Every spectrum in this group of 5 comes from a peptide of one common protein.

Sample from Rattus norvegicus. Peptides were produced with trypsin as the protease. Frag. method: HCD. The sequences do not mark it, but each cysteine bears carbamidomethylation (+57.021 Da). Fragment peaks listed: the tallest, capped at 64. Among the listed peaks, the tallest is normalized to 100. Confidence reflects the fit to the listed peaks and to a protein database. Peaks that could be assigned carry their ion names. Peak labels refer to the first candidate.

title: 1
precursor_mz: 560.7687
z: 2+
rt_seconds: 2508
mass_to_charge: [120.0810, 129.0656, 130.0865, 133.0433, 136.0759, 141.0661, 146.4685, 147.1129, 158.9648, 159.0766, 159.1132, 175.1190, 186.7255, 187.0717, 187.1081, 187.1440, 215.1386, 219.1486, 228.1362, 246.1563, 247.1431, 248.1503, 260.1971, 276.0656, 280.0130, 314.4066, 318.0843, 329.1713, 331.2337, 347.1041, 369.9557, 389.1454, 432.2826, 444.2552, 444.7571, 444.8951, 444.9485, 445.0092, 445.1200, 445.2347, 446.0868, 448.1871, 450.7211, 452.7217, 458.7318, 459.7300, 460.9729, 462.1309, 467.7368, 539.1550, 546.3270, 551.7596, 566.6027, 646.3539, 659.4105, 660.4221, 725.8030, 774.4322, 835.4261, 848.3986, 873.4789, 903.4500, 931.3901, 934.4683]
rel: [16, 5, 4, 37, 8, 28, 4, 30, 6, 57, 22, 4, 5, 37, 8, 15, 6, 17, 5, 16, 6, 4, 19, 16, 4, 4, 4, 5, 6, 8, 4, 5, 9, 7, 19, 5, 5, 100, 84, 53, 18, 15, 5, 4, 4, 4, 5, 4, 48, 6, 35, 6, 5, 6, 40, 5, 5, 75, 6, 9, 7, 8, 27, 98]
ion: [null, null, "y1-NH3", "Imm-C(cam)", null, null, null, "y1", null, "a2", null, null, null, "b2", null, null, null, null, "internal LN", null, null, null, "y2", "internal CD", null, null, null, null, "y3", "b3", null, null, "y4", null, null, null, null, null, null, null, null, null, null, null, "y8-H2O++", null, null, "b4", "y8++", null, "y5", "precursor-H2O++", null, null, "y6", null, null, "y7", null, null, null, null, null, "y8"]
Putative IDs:
  GECDLNTALK - 99%

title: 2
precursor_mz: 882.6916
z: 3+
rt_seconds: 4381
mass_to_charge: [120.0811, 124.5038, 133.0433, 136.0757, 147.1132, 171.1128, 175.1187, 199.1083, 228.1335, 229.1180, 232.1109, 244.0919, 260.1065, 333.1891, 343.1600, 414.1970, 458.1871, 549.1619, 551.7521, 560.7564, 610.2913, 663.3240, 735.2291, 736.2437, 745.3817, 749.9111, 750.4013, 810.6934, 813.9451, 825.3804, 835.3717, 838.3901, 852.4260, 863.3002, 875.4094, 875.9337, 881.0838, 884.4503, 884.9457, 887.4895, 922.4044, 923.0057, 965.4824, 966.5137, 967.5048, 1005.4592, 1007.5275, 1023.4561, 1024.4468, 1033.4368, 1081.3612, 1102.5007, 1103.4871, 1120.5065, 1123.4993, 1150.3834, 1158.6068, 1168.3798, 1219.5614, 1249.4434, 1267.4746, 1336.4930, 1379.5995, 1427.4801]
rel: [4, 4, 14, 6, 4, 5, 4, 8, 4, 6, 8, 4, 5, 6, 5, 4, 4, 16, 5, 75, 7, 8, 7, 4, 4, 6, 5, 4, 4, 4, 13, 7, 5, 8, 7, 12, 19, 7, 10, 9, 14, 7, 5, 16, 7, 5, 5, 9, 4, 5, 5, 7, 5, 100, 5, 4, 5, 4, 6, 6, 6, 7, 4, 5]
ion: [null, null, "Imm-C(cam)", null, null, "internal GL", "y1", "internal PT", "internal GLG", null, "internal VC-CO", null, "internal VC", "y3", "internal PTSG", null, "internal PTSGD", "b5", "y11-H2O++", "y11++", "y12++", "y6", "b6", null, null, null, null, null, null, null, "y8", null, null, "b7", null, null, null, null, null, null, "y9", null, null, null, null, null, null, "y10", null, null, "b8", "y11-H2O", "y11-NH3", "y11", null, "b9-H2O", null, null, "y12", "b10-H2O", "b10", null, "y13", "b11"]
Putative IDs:
  SDCGEWQW[Dioxidation]SVCVPTSGDCGLGTR - 90%

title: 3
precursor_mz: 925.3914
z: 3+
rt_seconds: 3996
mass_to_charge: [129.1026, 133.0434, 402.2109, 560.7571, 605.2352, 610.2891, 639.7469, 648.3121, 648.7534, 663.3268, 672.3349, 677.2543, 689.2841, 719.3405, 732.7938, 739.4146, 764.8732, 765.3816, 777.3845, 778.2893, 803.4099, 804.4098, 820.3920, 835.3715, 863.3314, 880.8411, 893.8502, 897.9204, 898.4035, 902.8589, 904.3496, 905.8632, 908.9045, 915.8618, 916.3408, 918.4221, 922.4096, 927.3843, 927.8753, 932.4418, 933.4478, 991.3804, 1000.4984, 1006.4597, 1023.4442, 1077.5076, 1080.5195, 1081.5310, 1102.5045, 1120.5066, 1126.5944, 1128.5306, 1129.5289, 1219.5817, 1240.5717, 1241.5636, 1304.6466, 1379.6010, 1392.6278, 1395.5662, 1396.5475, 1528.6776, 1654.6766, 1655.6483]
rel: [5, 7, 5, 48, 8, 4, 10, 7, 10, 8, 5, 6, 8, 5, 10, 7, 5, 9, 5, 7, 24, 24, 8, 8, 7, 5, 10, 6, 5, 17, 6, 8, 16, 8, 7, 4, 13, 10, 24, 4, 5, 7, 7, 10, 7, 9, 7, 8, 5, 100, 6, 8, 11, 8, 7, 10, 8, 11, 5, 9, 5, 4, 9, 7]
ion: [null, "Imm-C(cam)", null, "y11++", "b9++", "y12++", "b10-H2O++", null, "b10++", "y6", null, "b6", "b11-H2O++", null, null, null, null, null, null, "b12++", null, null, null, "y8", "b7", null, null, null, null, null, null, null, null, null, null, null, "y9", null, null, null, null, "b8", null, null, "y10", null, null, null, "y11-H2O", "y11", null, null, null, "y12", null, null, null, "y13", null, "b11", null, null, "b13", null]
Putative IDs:
  KSDCGEWQW[Dioxidation]SVCVPTSGDCGLGTR - 90%

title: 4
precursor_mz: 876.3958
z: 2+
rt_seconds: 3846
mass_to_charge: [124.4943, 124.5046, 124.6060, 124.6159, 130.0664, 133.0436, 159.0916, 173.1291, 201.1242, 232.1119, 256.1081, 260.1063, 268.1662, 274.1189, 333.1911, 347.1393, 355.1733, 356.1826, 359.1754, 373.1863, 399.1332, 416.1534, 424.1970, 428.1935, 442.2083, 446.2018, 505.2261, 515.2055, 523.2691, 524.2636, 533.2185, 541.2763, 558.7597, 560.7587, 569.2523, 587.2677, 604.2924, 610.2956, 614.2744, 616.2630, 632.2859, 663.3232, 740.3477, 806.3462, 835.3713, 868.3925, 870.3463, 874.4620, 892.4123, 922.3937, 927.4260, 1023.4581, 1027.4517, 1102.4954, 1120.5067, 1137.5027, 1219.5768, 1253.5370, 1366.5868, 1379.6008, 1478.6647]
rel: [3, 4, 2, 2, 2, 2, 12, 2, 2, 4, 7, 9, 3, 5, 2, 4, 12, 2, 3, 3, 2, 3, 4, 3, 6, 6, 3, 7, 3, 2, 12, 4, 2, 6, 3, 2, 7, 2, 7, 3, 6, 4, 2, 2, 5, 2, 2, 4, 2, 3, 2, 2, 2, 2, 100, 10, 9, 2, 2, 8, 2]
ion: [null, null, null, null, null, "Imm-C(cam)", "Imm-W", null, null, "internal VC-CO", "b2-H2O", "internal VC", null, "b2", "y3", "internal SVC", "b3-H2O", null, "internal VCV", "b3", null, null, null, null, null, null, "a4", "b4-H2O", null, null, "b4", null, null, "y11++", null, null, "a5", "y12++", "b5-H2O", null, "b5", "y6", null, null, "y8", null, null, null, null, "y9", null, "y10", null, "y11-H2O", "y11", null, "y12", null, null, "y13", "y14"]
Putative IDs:
  WSVCVPTSGDCGLGTR - 99%

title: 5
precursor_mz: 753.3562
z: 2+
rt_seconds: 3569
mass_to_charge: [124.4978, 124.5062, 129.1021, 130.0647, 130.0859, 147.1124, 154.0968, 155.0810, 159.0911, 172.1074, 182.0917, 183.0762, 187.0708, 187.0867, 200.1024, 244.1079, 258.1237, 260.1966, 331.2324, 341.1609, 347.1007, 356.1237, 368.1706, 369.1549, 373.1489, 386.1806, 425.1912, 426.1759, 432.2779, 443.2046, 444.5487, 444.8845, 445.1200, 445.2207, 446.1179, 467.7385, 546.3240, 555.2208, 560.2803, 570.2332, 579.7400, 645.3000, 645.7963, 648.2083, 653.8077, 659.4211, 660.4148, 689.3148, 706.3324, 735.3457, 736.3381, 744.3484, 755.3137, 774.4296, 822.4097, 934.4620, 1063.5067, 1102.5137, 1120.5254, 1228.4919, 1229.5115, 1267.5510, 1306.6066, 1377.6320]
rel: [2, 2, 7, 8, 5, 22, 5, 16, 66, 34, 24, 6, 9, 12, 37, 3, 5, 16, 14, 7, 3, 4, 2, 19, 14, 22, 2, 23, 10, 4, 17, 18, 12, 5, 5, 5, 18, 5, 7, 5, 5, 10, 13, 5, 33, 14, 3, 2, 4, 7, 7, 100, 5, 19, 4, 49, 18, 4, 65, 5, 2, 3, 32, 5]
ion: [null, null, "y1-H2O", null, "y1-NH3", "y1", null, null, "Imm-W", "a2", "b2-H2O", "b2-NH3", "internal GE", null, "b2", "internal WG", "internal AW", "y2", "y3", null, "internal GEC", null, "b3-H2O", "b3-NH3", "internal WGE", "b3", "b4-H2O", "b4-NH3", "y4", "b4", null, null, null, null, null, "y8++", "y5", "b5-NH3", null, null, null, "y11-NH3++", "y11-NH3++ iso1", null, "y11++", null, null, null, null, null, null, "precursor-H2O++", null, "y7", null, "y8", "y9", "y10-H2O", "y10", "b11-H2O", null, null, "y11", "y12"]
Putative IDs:
  QAWGECDLNTALK - 99%

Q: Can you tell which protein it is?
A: Pleiotrophin (Ptn, P63090).

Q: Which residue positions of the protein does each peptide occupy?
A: KSDCGEWQWSVCVPTSGDCGLGTR (44-67), SDCGEWQWSVCVPTSGDCGLGTR (45-67), WSVCVPTSGDCGLGTR (52-67), QAWGECDLNTALK (104-116), GECDLNTALK (107-116).

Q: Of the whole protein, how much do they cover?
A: A total of 37 of 168 residues (22%).